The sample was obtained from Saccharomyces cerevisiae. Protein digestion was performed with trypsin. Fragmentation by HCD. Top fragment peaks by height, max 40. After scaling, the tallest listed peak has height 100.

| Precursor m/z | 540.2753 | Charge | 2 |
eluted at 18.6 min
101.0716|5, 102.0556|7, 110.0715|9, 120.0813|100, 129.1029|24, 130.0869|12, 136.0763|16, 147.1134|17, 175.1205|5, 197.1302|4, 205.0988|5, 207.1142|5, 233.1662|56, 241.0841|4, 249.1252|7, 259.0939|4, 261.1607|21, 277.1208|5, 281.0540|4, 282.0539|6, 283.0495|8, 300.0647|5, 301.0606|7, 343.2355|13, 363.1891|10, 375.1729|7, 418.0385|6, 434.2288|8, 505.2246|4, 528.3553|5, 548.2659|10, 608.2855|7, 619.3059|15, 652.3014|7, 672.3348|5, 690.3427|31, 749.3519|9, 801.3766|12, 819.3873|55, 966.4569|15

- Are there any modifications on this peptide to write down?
  No modification to report.

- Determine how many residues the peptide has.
  10 residues.

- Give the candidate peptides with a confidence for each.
  - LFEAANASEK | confident, 99%

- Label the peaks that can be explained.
  120.0813 is imm F, 233.1662 is a2, 819.3873 is y8, 690.3427 is y7, 129.1029 is y1-H2O, 261.1607 is b2, 147.1134 is y1, 619.3059 is y6, 966.4569 is y9, 130.0869 is y1-NH3, 801.3766 is y8-H2O, 363.1891 is y3, 548.2659 is y5, 434.2288 is y4, 249.1252 is int. FE-CO, 102.0556 is imm E, 277.1208 is int. FE, 672.3348 is y7-H2O

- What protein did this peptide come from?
  Large ribosomal subunit protein mL40 (MRPL28, P36527), residues 112 to 121.

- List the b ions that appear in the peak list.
  b2.

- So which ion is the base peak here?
  At m/z 120.0813 the ion is imm F, which denotes the immonium ion of phenylalanine.

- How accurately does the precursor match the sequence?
  The calculated m/z is 540.2720, so the error is +6.1 ppm.